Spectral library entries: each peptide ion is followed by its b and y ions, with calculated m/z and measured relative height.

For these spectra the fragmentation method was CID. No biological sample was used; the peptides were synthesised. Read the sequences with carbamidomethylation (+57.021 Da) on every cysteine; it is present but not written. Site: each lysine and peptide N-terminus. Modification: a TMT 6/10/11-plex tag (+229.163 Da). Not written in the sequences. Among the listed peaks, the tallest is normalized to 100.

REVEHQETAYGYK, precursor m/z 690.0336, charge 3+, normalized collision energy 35
258.161	4	b2++
307.695	1	b3++
372.216	11	b4++
376.276	20	y1
380.216	1	y4++
386.271	5	b1
415.734	2	y5++
440.746	16	b5++
504.775	24	b6++
515.314	5	b2
530.779	5	y7++
539.339	21	y2
569.296	73	b7++
594.809	6	y8++
596.361	86	y3
614.382	8	b3
619.820	38	b8++
655.339	100	b9++
663.338	13	y9++
727.859	6	y10++
736.870	50	b10++
743.425	19	b4
759.424	69	y4
765.381	27	b11++
777.393	4	y11++
830.461	30	y5
846.913	14	b12++
880.484	17	b5
931.509	33	y6
1008.542	1	b6
1060.551	14	y7
1137.585	1	b7
1188.610	3	y8
1309.670	1	b9
1325.669	2	y9

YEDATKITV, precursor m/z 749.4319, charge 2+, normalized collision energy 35
393.234	10	b1
522.276	17	b2
583.827	72	b6++
637.303	100	b3
640.369	92	b7++
689.476	9	y4
690.892	54	b8++
708.340	8	b4
790.524	8	y5
809.388	6	b5
861.561	85	y6
976.588	21	y7
1105.630	20	y8

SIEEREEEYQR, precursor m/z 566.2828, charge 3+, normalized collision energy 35
175.119	16	y1
233.624	2	y3++
303.178	11	y2
317.202	14	b1
362.667	2	y5++
422.740	22	b5++
427.188	3	y6++
430.286	23	b2
466.241	45	y3
487.261	20	b6++
505.239	56	y7++
551.783	40	b7++
559.329	100	b3
569.760	5	y8++
595.283	33	y4
616.304	71	b8++
634.281	5	y9++
688.371	35	b4
690.823	9	y10++
697.836	45	b9++
724.326	22	y5
761.865	82	b10++
844.473	3	b5
853.369	22	y6
973.515	1	b6

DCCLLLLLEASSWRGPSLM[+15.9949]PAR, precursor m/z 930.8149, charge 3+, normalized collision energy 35
716.362	50	y13++
844.435	50	y8
891.427	100	b5
893.967	100	y16++
974.005	50	b14++
1004.511	50	b6
1051.042	50	b16++
1151.100	50	b18++
1223.624	100	y21++
1224.618	50	b19++
1308.663	50	b21++

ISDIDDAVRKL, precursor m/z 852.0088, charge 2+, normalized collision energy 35
343.254	11	b1
408.287	8	y5++
430.286	6	b2
465.800	11	y6++
489.360	9	y2
523.314	3	y7++
545.313	60	b3
579.856	37	y8++
607.833	3	b9++
637.369	3	y9++
645.461	5	y3
658.397	8	b4
680.885	2	y10++
744.529	5	y4
773.424	100	b5
786.461	33	b10++
815.566	93	y5
888.451	74	b6
930.593	69	y6
959.488	5	b7
1045.620	9	y7
1058.557	5	b8
1158.704	38	y8
1214.658	6	b9
1273.731	4	y9
1360.763	15	y10